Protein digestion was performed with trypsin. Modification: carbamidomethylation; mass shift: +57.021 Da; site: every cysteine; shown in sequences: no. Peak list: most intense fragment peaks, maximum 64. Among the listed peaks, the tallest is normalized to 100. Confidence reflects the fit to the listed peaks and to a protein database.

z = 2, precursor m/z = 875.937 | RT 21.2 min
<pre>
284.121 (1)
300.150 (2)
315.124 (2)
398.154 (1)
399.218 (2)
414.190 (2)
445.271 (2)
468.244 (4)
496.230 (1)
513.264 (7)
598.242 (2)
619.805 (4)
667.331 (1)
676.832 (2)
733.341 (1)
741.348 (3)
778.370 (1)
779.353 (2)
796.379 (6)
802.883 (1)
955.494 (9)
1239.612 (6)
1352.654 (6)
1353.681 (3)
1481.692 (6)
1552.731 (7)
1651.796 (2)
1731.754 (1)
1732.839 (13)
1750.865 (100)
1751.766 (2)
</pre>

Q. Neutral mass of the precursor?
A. 1749.859 Da, the result of (m/z minus 1.00728) times 2.

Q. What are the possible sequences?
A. VVAQ(+0.98)NPGEPEFHQAVK
ID confidence: 0.99
Lower-ranked matches: n/a

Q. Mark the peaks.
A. 445.271: y4, 955.494: y8, 619.805: y11++, 1352.654: y12, 676.832: y12++, 1481.692: y13, 741.348: y13++, 1552.731: y14, 1651.796: y15, 399.218: b4, 513.264: b5, 667.331: b7, 796.379: b8, 802.883: b15++, 496.230: b5-NH3, 778.370: b8-H2O, 779.353: b8-NH3, 1750.865: p, 284.121: int. PGE

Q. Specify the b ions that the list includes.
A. b4, b5, b7, b8 and b15.